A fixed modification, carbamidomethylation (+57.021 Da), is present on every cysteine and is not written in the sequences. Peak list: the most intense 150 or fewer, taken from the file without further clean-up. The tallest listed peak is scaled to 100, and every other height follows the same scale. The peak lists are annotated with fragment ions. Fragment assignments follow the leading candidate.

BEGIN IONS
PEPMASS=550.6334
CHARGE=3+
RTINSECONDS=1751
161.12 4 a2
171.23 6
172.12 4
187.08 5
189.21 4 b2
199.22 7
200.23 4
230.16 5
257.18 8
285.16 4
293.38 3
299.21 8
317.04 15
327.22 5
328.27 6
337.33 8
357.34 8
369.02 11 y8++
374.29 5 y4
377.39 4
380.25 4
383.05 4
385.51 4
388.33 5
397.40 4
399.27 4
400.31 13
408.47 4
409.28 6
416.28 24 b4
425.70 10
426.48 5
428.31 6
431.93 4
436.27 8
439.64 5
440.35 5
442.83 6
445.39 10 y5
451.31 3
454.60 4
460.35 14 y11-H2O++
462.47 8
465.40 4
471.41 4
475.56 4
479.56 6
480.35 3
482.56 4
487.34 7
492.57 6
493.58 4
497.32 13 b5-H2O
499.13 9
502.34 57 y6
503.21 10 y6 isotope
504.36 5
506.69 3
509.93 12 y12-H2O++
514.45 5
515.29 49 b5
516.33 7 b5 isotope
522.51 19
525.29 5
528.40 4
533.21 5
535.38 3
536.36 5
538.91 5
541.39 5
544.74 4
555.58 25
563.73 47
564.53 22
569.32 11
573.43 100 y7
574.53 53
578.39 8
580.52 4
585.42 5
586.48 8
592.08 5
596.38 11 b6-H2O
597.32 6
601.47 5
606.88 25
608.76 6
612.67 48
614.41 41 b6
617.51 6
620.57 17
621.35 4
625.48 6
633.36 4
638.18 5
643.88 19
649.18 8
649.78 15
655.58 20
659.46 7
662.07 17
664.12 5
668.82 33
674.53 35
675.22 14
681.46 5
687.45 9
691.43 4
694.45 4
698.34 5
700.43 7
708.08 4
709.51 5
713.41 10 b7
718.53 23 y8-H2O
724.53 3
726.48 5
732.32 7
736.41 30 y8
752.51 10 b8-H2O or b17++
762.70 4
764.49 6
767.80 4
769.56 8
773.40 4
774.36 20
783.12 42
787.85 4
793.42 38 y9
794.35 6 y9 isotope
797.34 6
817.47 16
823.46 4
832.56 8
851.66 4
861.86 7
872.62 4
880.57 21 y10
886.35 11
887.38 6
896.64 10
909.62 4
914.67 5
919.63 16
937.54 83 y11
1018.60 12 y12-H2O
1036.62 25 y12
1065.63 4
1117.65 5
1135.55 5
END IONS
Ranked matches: {"STQVVVVGSGYAGAGAVK": 0.99}
PTMs: none; Elemental formula: C72H120N20O24; Calculated monoisotopic mass: 1648.8784 Da; Neutral mass: 1648.878 Da; Residues the ladder does not order: S1-T2, Q3-V4, G15-K18

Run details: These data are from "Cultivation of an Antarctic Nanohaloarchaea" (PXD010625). Protease: trypsin. MS instrument: Orbitrap Fusion Lumos. Fragments were measured at unit resolution, so match them within 0.5 m/z.